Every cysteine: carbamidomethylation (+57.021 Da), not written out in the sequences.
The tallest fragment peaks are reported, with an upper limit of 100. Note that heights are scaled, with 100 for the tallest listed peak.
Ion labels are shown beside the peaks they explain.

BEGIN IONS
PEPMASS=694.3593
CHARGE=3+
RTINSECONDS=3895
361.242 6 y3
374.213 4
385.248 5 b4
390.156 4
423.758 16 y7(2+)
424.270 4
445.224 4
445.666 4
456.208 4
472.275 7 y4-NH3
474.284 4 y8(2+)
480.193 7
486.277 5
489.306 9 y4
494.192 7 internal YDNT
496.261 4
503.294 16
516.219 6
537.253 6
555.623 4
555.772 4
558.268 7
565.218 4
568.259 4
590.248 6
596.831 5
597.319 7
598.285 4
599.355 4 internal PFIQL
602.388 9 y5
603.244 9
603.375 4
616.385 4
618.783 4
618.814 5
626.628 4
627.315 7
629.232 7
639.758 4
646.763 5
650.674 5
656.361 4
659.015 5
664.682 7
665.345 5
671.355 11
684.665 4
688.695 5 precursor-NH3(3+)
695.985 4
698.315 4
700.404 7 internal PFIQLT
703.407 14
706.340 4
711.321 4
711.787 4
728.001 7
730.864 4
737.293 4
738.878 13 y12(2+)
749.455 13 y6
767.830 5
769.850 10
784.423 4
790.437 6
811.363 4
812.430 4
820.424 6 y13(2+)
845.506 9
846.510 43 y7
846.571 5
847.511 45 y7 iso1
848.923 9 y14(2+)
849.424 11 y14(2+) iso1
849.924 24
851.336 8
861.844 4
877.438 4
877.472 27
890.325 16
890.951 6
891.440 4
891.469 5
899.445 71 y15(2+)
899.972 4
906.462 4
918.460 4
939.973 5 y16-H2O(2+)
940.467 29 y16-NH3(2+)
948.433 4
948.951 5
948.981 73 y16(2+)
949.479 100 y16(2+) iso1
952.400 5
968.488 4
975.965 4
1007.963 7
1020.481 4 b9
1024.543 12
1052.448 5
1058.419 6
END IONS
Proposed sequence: AIVTGYHYDNTPFIQLTK, 99%
Formula: C97H145N23O28
Error: -3.3 ppm
Neutral mass: 2080.056 Da
Order not shown by the fragments: A1-I2, H7-D9, L16-K18
Another precursor seems to contribute: FDSHCGWPAFSSSIGTAVR (3+, m/z 694.65): y5 503.294, y7 703.407, y9 877.472, b7 890.325, y10 1024.543, b9 1058.419

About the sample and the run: Organism of origin: Adineta vaga. The protein sample was treated with trypsin for digestion. The spectra were recorded on timsTOF Pro.